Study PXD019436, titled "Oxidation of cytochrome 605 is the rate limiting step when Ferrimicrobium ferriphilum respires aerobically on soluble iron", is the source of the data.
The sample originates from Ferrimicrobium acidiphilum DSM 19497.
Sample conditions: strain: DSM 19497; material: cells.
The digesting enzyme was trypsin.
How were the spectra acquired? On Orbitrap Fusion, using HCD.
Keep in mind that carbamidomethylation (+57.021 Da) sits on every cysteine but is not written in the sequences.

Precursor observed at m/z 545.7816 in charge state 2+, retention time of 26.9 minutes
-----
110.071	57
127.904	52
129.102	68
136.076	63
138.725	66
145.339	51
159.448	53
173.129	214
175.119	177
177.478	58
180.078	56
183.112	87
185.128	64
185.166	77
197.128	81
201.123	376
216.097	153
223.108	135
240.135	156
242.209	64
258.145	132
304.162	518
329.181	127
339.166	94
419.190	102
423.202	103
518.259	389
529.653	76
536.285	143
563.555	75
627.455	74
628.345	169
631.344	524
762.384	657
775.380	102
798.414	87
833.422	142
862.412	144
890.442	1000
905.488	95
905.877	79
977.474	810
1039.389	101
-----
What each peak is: 175.12 [y1 +R]; 304.16 [y2 +E]; 419.19 [y3 +D]; 518.26 [y4 +V]; 631.34 [y5 +I]; 762.38 [y6 +M]; 833.42 [y7 +A]; 890.44 [y8 +G]; 977.47 [y9 +S]; 201.12 [b2 +LS]; 258.15 [b3 +G]; 329.18 [b4 +A]; 183.11 [b2-H2O]; 240.14 [b3-H2O]; 173.13 [a2]; 216.10 [internal-SGA]
Candidate peptides:
* LSGAMIVDER: 0.99
Modified residues: none; Formula: C45H79N13O16S; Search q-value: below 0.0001; Order not shown by the fragments: none